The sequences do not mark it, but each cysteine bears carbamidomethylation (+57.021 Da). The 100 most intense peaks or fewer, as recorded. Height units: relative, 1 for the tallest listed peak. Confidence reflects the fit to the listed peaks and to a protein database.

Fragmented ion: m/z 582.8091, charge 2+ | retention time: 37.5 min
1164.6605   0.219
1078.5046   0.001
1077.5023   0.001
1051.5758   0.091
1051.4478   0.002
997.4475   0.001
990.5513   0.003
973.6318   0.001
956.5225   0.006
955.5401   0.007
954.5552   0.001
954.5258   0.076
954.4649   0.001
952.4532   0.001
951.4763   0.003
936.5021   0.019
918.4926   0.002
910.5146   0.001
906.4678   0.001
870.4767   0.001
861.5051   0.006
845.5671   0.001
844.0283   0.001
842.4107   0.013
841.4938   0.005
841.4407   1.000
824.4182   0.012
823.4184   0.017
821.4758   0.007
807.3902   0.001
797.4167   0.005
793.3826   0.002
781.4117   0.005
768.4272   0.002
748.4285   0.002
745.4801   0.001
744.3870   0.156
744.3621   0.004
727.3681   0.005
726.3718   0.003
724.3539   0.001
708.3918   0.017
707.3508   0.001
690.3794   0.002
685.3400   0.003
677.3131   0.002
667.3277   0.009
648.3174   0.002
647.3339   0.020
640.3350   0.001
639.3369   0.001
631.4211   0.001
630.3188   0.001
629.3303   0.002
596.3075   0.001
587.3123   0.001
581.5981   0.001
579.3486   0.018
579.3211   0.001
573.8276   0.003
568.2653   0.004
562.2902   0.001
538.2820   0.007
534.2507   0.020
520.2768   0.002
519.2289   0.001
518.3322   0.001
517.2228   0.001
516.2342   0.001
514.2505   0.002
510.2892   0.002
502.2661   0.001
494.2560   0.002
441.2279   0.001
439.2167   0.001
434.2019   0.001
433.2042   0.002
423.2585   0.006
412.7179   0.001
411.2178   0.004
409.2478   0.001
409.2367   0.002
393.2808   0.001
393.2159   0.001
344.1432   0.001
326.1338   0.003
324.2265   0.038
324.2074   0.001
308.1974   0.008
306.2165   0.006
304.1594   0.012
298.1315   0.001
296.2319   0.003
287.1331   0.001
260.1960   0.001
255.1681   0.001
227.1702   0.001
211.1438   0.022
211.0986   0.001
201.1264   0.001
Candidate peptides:
1. EVDLEGVYLK	highly likely
Molecular formula: C53H85N11O18 | Calculated mass: 1163.6074 Da | Cleavages seen: 6 of 9 | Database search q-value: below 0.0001 | From protein: ABC-type multidrug transport system, ATPase component (CCNA_01335, A0A0H3C936) | Taxon: Caulobacter vibrioides
Ions assigned:
a2	201.13
y2	260.20
b3-H2O	326.13
b3	344.14
y3	423.26
b4-H2O	439.22
b5-H2O	568.27
y5	579.35
y6-H2O	690.38
y6	708.39
b7-H2O	724.35
y7	821.48
y8-H2O	918.49
y8	936.50
Further peaks fit a co-eluting peptide: IPIPPLTEER (2+), giving b2 211.14, y2 304.16, b3 324.23, y3 433.20, b5 518.33, y4 534.25, b6 631.42, y5 647.33, y6 744.39, y7 841.44, b8 861.51, y8 954.53, b9 990.55, y9 1051.58

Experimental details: Sample origin: Caulobacter vibrioides NA1000. Sample conditions: strain: NA1000; medium: PYE. Protease for the digest: trypsin. Which instrument? timsTOF Pro.